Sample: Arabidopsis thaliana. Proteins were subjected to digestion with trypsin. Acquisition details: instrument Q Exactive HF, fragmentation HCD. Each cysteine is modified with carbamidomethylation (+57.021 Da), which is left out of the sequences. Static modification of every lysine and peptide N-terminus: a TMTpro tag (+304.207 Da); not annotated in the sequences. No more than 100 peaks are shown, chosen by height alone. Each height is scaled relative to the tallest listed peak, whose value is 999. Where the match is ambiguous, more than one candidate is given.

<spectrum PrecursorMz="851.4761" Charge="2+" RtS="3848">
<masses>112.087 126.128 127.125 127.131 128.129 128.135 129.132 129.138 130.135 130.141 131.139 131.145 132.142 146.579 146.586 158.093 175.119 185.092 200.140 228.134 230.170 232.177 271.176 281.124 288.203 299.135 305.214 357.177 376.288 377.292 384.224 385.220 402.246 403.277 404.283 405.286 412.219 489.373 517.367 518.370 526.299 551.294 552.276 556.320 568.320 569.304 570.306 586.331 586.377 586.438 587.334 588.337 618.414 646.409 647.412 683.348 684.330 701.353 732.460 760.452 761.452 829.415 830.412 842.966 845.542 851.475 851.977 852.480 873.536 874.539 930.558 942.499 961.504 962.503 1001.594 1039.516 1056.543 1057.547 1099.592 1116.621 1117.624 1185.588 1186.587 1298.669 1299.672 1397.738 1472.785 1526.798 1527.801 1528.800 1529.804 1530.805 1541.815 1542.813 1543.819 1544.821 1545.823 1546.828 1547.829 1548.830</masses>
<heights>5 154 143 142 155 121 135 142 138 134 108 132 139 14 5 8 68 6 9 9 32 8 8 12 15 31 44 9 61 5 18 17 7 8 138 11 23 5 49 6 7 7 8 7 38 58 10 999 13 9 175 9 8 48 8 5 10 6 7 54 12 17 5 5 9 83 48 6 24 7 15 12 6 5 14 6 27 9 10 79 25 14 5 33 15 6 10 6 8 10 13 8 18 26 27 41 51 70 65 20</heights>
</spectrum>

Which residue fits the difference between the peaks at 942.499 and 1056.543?
Gap of 114.044 observed, consistent with residue mass 114.043 for asparagine (N).

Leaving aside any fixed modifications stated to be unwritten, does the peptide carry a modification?
None to report.

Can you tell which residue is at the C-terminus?
Arginine, written R.

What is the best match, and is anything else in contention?
  VLENLGADPSNIR - confident, 99%

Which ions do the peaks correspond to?
y5: 586.331
y5 13C: 587.334
tag reporter: 128.129
tag reporter: 126.128
tag reporter: 127.125
tag reporter: 129.138
tag reporter: 127.131
tag reporter: 132.142
b1: 404.283
tag reporter: 130.135
tag reporter: 129.132
tag reporter: 130.141
tag reporter: 131.145
tag reporter: 128.135
tag reporter: 131.139
parent++: 851.475
b8: 1116.621
y1: 175.119
a1: 376.288
y5-NH3: 569.304
b4: 760.452
b2: 517.367
parent++ 13C: 851.977
b3: 646.409
whole tag: 305.214
y5-H2O: 568.320
y12: 1298.669
int PSN: 299.135
y10: 1056.543
b8 13C: 1117.624
b5: 873.536
int PSNI: 412.219
y8: 829.415
y3-NH3: 385.220
y2: 288.203
b6: 930.558
y12 13C: 1299.672
y11: 1185.588
b7: 1001.594
b4 13C: 761.452
y9: 942.499
int PSN-H2O: 281.124
b1 13C: 405.286
y5-NH3 13C: 570.306
b8-NH3: 1099.592
y6-NH3: 684.330
int NL: 228.134
int NL-CO: 200.140
a5: 845.542
y10 13C: 1057.547
y5 13C2: 588.337
int LEN: 357.177
y1-NH3: 158.093
a3: 618.414
b3 13C: 647.412
y2-NH3: 271.176
a4: 732.460
y3: 402.246
b5 13C: 874.539
y10-NH3: 1039.516
int PS: 185.092
y6: 701.353
parent++ 13C2: 852.480
b2 13C: 518.370
y11 13C: 1186.587
a2: 489.373
a1 13C: 377.292
y6-H2O: 683.348
y8 13C: 830.412
parent-NH3++: 842.966
immonium R-NH3: 112.087

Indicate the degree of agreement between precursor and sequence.
Theory gives m/z 851.4764; the error is then -0.3 ppm.

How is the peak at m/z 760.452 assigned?
It is b4 at m/z 760.452: the first 4 residues (VLEN), charge 1+.

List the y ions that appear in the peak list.
y1, y2, y3, y5, y6, y8, y9, y10, y11 and y12.